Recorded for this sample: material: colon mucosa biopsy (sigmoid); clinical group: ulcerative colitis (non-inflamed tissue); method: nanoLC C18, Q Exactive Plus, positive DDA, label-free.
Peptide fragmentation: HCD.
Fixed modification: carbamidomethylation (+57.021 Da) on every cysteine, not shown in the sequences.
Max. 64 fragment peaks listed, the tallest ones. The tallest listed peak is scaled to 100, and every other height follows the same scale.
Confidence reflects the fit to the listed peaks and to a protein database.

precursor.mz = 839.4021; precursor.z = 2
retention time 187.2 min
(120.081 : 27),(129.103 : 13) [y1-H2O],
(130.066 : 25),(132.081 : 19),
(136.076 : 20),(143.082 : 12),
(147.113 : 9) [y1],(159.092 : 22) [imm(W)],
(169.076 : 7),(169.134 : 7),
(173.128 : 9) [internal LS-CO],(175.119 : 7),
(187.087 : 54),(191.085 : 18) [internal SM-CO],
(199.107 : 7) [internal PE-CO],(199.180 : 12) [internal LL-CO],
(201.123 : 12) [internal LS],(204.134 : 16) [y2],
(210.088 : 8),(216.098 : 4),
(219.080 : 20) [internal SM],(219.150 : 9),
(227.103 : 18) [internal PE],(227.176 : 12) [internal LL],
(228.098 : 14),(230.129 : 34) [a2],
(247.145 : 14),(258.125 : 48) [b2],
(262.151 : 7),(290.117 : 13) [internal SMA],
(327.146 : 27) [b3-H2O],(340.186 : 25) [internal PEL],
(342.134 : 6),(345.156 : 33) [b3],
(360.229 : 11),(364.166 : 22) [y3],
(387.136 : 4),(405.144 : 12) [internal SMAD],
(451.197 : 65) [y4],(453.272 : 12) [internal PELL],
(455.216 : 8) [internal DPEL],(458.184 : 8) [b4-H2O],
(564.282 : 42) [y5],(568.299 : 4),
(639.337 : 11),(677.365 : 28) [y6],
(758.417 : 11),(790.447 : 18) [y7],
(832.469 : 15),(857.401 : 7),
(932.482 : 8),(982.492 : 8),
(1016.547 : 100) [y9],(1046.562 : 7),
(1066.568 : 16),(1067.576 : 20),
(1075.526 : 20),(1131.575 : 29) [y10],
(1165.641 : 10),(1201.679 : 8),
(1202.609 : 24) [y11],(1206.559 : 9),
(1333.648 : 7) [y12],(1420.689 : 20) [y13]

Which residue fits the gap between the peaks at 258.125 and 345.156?
For a gap of 87.031, the match is serine (S), with residue mass 87.032.

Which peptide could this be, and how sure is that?
AWSMADPELLLSCGK
Conf.: 99%
Next best: none in contention

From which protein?
Protein transport protein Sec31A (SEC31A, O94979), residues 267 to 281.

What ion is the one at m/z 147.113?
The ion y1 accounts for m/z 147.113: the last residue (K), charge 1+.

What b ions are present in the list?
b2 and b3.

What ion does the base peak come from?
Ion y9 is the peak at m/z 1016.547: the last 9 residues (PELLLSCGK), charge 1+.